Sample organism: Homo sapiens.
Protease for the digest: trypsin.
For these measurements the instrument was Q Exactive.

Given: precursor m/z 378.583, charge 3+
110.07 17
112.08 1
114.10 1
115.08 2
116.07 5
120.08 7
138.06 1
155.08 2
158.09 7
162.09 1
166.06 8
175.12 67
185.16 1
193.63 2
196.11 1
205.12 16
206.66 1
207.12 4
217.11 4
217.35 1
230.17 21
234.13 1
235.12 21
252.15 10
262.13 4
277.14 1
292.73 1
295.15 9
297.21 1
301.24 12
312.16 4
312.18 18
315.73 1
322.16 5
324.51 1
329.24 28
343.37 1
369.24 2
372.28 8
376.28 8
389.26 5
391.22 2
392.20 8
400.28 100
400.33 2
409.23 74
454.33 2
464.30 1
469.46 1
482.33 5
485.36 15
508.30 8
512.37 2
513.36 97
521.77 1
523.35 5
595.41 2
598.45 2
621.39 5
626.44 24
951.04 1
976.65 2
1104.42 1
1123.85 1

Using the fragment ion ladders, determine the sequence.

Precursor m/z 378.583 at 3+ works out to 1132.727 Da neutral mass.

y series read C-terminus first; origin at water plus a proton (19.018):
y1 175.12: +156.10 = R
y2 312.18: +137.06 = H
y3 409.23: +97.05 = P
y4 508.30: +99.07 = V
y5 621.39: +113.09 = L/I
MH+ exceeds the last y ion by 512.34, corresponding to a gap of unknown composition

b series read N-terminus first; origin at a proton (1.007):
b1 329.24: +328.23 = V with the terminal +229.16
b2 400.28: +71.04 = A
b3 513.36: +113.08 = L/I
b4 626.44: +113.08 = L/I

The assignment is (tmt)-VAILVPHR, and calculation gives its mass as 1132.728 Da. The ladders do not distinguish L from I.

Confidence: confident
What each peak is:
175.12,y1+
312.18,y2+
409.23,y3+
205.12,y3++
508.30,y4+
621.39,y5+
329.24,b1+
400.28,b2+
513.36,b3+
626.44,b4+
158.09,y1-NH3+
295.15,y2-NH3+
391.22,y3-H2O+
392.20,y3-NH3+
301.24,a1+
372.28,a2+
485.36,a3+
598.45,a4+
207.12,internal PH-CO
235.12,internal PH
110.07,imm H
230.17,intact tag